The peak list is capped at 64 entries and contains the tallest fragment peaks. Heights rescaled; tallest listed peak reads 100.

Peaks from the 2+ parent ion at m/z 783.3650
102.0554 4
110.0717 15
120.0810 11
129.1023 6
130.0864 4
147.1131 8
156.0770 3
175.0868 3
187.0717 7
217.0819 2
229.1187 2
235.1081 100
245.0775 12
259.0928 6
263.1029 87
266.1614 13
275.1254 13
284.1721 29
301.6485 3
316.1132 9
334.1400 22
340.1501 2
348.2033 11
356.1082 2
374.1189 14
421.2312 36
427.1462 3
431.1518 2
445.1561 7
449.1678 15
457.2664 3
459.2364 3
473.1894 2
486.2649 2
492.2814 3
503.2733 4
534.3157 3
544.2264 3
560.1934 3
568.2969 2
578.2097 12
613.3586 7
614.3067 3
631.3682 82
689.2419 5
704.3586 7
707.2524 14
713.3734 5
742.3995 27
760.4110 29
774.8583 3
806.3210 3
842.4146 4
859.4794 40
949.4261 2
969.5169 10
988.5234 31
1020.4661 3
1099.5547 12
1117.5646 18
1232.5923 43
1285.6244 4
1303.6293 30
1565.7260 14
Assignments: 147.11 is y1 +K | 284.17 is y2 +H | 421.23 is y3 +H | 534.32 is y4 +I | 631.37 is y5 +P | 760.41 is y6 +E | 859.48 is y7 +V | 988.52 is y8 +E | 1117.56 is y9 +E | 1232.59 is y10 +D | 1303.63 is y11 +A | 263.10 is b2 +DF | 334.14 is b3 +A | 449.17 is b4 +D | 578.21 is b5 +E | 707.25 is b6 +E | 806.32 is b7 +V | 129.10 is y1-H2O | 130.09 is y1-NH3 | 266.16 is y2-H2O | 742.40 is y6-H2O | 1099.55 is y9-H2O | 1285.62 is y11-H2O | 431.15 is b4-H2O | 560.19 is b5-H2O | 689.24 is b6-H2O | 235.11 is a2 | 774.86 is parent-NH3++ | 1565.73 is parent | 187.07 is internal AD | 217.08 is internal DE-CO | 229.12 is internal EV | 245.08 is internal DE | 259.09 is internal EE | 275.13 is internal HH | 316.11 is internal ADE | 348.20 is internal PIH | 356.11 is internal DEE-H2O | 374.12 is internal DEE | 445.16 is internal ADEE | 473.19 is internal DEEV | 102.06 is E immonium | 110.07 is H immonium | 120.08 is F immonium
Peptide matches:
1. DFADEEVEPIHHK (high)
Formula: C69H100N18O24
Monoisotopic mass: 1564.7158 Da
Error: -0.2 ppm
Matched intensity: 91%
Cleavages seen: 11 of 12
Species: Xenopus laevis
Precursor neutral mass: 1564.715 Da

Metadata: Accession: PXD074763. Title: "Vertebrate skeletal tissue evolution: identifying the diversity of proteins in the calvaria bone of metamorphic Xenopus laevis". Species sampled: Xenopus laevis. The sample: material: calvaria bone (frontoparietal); time: stage NF60 (metamorphic tadpole). enzyme=trypsin. Instrument = Q Exactive HF-X. Processing: isotope clusters collapsed and converted to charge 1; other peaks left as measured.